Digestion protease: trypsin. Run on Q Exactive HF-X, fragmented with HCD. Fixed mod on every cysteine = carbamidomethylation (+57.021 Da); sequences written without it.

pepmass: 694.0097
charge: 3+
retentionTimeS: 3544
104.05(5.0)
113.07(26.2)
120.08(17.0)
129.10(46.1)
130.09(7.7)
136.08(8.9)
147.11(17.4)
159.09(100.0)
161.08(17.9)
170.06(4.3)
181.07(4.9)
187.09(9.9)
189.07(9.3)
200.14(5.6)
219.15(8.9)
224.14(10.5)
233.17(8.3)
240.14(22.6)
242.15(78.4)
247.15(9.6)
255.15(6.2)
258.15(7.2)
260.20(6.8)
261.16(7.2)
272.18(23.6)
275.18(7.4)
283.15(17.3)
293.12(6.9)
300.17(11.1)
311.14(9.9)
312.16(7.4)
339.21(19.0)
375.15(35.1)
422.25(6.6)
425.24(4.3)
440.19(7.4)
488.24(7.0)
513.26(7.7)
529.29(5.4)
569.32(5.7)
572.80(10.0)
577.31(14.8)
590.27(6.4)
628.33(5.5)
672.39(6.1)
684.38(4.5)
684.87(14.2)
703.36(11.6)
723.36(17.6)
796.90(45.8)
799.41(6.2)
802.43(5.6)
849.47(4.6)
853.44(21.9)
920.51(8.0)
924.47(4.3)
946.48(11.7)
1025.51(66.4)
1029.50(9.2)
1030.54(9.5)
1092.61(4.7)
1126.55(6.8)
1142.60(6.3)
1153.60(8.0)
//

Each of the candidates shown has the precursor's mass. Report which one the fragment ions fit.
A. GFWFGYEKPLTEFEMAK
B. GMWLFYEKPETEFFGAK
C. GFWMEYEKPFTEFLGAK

Answer: B
Count the b and y ions that match: 1 for A, 16 for B and 3 for C.

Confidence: almost certain
Assigned peaks: 104.05 immonium M, 120.08 immonium F, 129.10 y1-H2O, 130.09 y1-NH3, 136.08 immonium Y, 147.11 y1, 159.09 immonium W, 161.08 a2, 189.07 b2, 200.14 y2-H2O, 233.17 int LF-CO, 258.15 y3-NH3, 261.16 int LF, 272.18 int WL-CO, 275.18 y3, 283.15 int FY-CO, 293.12 int YE, 300.17 int WL, 311.14 int FY, 375.15 b3, 422.25 y4, 440.19 int FYE, 488.24 b4, 513.26 y9²⁺, 569.32 y5, 577.31 y10²⁺, 723.36 y12²⁺, 796.90 y13²⁺, 799.41 y7, 853.44 y14²⁺, 946.48 y15²⁺, 1025.51 y9, 1153.60 y10